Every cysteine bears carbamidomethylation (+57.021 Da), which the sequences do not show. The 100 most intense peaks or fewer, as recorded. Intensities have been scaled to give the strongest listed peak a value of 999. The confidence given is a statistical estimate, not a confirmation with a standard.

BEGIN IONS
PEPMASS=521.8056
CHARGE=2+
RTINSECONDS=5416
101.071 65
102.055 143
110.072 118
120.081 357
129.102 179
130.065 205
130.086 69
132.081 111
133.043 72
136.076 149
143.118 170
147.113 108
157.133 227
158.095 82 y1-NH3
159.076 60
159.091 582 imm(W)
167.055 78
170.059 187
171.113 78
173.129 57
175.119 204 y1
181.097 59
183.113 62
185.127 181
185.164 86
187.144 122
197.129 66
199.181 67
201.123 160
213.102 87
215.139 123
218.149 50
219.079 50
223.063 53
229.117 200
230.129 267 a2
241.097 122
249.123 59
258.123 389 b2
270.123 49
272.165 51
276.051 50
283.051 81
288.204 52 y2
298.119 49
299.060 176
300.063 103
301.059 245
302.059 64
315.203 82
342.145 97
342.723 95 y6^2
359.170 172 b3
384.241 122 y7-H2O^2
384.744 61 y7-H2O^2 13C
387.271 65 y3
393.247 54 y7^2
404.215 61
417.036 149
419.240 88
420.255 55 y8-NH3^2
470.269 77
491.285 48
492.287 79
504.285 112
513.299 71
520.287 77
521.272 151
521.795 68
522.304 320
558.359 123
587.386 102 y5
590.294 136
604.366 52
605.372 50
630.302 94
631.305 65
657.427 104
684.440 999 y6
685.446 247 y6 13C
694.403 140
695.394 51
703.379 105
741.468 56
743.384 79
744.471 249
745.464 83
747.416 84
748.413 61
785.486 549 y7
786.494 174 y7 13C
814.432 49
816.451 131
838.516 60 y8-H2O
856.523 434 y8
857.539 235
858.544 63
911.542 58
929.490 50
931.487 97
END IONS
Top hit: WATPSLVIR
P(correct): 0.99
Precursor error: -0.4 ppm | Matched intensity: 36% | Bonds covered: 7 of 8 | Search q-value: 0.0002 | Neutral mass: 1041.597 Da
Probably mixed in: RAEICLANITPFR, 3+, precursor 520.95. Ions: 419.240: y3 | 470.269: b4 | 520.287: y4 | 630.302: b5 | 743.384: b6 | 747.416: y6

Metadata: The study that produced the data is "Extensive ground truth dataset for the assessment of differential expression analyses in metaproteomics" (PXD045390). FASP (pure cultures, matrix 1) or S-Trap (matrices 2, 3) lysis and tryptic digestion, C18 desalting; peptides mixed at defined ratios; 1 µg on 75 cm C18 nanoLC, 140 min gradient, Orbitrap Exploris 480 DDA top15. Digestion protease: trypsin. Precursors were fragmented using HCD; instrument: Orbitrap Exploris 480.